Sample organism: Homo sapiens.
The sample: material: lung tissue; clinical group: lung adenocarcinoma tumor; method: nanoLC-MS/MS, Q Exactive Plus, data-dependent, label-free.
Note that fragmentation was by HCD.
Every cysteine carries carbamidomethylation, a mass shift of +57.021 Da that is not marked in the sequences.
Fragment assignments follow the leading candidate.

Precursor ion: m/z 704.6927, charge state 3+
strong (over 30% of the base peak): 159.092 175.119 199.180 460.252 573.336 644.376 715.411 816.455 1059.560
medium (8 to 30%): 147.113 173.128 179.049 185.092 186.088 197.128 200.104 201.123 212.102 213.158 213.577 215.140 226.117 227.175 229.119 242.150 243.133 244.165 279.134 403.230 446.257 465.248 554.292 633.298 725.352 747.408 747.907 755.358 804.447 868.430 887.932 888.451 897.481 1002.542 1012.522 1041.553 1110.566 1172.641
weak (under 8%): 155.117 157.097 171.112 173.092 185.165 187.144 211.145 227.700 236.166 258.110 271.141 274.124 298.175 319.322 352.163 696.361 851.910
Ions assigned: 175.119 (y1+), 403.230 (y3+), 460.252 (y4+), 573.336 (y5+), 644.376 (y6+), 715.411 (y7+), 816.455 (y8+), 1002.542 (y9+), 1059.560 (y10+), 1172.641 (y11+), 186.088 (b2+), 554.292 (b6+), 1041.553 (y10-H2O+), 352.163 (b4-H2O+), 465.248 (b5-H2O+), 157.097 (internal PS-CO), 171.112 (internal LG), 173.092 (internal TA), 173.128 (internal SL-CO), 185.092 (internal PS), 200.104 (internal AQ), 201.123 (internal SL), 212.102 (internal NP), 215.140 (internal EL-CO), 229.119 (internal LD), 242.150 (internal ALG), 243.133 (internal EL), 258.110 (internal QE), 298.175 (internal PSL), 159.092 (imm W)
Sequence: ANPSLAQEELGWTAALGLDR (0.99)
Elemental formula: C92H146N26O31; Monoisotopic mass: 2111.0647 Da; Explained intensity: 68%; Protein match: UDP-glucose 4-epimerase (GALE, Q14376); Location: 309-328; Organism: Homo sapiens; Neutral mass: 2111.056 Da; Order not fixed by the main ion series: A1-N2, P3-A6, Q7-E9, L18-D19